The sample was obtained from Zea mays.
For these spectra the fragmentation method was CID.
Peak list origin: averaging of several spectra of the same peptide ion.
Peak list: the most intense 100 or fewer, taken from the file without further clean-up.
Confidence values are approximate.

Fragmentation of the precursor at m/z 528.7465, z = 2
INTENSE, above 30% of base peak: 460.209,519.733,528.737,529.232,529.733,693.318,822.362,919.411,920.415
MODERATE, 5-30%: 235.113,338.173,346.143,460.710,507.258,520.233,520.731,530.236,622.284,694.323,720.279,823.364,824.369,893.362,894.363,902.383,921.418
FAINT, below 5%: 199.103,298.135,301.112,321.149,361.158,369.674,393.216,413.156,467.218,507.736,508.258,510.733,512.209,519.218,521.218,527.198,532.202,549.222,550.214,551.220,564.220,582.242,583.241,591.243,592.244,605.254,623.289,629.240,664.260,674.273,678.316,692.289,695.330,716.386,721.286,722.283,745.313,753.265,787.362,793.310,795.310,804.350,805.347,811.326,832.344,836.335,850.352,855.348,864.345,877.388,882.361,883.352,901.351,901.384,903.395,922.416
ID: HPEADNFAR
Reliability: confident
Lower-ranked matches: none
Mods: none | Theoretical neutral mass: 1055.4785 Da | Share of listed intensity explained: 70% | Cleavages seen: 8 of 8
Fragment matches: y3+ = 393.22, y4+ = 507.26, y5+ = 622.28, y6+ = 693.32, y7+ = 822.36, y8+ = 919.41, y8++ = 460.21, b2+ = 235.11, b5+ = 550.21, b6+ = 664.26, b7+ = 811.33, b8+ = 882.36, y5-NH3+ = 605.25, y7-H2O+ = 804.35, y8-NH3+ = 902.38, b3-H2O+ = 346.14, b5-H2O+ = 532.20, b7-H2O+ = 793.31, b8-H2O+ = 864.35, parent-H2O++ = 519.73, parent++ = 528.74, internal-PEA = 298.14, internal-ADN = 301.11, internal-PEAD = 413.16, internal-PEADN = 527.20, internal-PEADNF = 674.27, y8++ isotope = 460.71, y4+ isotope = 508.26, parent-H2O++ isotope = 520.23, parent-H2O++ 2nd isotope = 520.73, b5+ isotope = 551.22, y5+ isotope = 623.29, y6+ isotope = 694.32, y6+ 2nd isotope = 695.33, y7-H2O+ isotope = 805.35, y7+ isotope = 823.36, y7+ 2nd isotope = 824.37, y8-NH3+ isotope = 903.40, y8+ isotope = 920.42, y8+ 2nd isotope = 921.42, y8+ 3rd isotope = 922.42